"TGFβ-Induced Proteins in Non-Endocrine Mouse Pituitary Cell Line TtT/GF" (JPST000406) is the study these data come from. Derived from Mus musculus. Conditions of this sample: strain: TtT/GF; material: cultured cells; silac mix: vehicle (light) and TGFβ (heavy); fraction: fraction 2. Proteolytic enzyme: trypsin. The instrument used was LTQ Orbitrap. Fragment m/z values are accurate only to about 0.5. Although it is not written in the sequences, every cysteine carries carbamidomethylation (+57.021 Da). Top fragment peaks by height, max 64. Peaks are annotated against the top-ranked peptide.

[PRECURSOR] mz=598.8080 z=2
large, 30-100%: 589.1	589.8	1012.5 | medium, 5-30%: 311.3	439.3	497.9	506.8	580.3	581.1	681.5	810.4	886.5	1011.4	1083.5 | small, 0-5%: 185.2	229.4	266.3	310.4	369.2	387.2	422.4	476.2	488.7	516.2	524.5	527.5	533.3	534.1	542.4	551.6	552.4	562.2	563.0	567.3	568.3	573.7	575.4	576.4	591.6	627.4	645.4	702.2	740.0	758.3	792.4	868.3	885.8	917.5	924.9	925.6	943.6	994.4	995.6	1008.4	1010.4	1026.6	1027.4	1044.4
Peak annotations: {"311.3": "y3", "439.3": "y4", "552.4": "y5", "681.5": "y6", "810.4": "y7", "1012.5": "y9", "506.8": "y9^2", "1083.5": "y10", "185.2": "b2", "387.2": "b4", "516.2": "b5", "645.4": "b6", "758.3": "b7", "886.5": "b8", "1044.4": "b10", "994.4": "y9-18", "497.9": "y9-18^2", "1026.6": "b10-18", "589.8": "prec-18^2"}
Interpretation: IASDEEIQGTK(+6)
Assignment confidence: near certain, 99%
Not ruled out: n/a
Monoisotopic mass: 1195.6028 Da; Mass error: -1.1 ppm; Backbone bonds with an ion: 8 of 10